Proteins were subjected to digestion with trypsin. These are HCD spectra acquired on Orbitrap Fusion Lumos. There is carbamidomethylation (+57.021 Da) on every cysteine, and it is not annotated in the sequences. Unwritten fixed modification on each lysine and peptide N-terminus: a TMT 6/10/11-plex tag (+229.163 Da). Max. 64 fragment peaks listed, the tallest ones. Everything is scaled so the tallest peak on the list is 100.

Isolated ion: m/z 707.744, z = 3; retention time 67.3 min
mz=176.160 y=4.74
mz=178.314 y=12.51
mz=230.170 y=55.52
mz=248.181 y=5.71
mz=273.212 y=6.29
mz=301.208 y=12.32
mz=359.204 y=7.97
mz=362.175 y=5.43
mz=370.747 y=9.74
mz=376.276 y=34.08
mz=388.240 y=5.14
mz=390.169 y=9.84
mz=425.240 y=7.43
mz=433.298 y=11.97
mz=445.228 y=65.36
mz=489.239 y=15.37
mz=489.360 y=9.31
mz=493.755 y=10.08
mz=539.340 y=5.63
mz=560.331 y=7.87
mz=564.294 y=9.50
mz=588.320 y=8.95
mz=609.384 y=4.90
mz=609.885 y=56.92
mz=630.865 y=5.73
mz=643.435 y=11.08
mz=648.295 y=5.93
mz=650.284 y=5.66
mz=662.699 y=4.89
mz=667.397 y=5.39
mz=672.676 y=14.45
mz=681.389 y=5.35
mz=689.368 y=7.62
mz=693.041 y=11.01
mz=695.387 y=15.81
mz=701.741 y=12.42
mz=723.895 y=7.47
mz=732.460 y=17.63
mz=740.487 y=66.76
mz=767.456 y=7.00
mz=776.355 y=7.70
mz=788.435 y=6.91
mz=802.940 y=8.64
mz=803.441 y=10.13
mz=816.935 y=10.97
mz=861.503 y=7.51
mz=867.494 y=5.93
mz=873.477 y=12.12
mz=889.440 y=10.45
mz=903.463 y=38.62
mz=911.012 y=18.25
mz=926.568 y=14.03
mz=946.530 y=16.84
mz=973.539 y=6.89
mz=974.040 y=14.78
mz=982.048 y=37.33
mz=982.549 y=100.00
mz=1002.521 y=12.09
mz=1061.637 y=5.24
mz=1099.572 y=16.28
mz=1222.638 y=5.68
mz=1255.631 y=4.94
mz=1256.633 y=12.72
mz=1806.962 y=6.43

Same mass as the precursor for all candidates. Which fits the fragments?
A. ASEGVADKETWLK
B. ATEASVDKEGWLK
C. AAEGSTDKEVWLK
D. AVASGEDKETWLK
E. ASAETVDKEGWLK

(E)

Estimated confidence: secure
Fragment assignments: 609.885 = y6^2 | 230.170 = intact tag | 903.463 = b7 | 376.276 = y1 | 911.012 = y12^2 | 732.460 = y4 | 695.387 = b9^2 | 701.741 = p-18^3 | 301.208 = b1 | 873.477 = b12^2 | 816.935 = b11^2 | 489.360 = y2 | 588.320 = b4 | 689.368 = b5 | 861.503 = y5 | 723.895 = b10^2 | 767.456 = y9^2 | 788.435 = b6 | 273.212 = a1 | 867.494 = y11^2 | 630.865 = b8^2 | 667.397 = y7^2 | 388.240 = b2